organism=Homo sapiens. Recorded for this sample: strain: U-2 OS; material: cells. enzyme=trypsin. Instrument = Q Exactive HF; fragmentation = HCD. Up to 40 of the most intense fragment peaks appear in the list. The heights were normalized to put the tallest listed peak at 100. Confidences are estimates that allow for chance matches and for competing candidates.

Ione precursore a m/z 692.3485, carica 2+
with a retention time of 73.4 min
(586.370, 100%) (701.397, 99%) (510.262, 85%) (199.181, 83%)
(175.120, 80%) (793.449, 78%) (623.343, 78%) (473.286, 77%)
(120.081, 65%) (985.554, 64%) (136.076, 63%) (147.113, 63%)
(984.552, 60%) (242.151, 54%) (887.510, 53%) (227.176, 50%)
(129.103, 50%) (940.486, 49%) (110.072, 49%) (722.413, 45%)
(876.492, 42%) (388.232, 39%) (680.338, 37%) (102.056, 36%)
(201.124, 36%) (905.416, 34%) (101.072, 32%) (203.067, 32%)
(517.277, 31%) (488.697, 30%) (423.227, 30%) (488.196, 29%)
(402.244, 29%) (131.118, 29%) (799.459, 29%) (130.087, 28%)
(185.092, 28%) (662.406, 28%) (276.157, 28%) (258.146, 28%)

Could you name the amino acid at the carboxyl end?
K = lysine.

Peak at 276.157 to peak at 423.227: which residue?
The match is phenylalanine (F): gap 147.070, residue mass 147.068.

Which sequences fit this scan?
SDLQM[+15.9949]AVLSFEK 99%

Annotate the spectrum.
y1 at 147.113 | y2 at 276.157 | y3 at 423.227 | y4 at 510.262 | y5 at 623.343 | y6 at 722.413 | y7 at 793.449 | y8 at 940.486 | b2 at 203.067 | y1-H2O at 129.103 | y1-NH3 at 130.087 | y2-H2O at 258.146 | y8-CH4SO at 876.492 | immonium Q at 101.072 | immonium E at 102.056 | immonium F at 120.081
Likely also present: HAHLTDTEIM[+15.9949]TLVDETNM[+15.9949]YEGVGR (4+, m/z 691.82): y1 at 175.120 | y4 at 388.232 | y5 at 517.277 | y6 at 680.338 | b8 at 905.416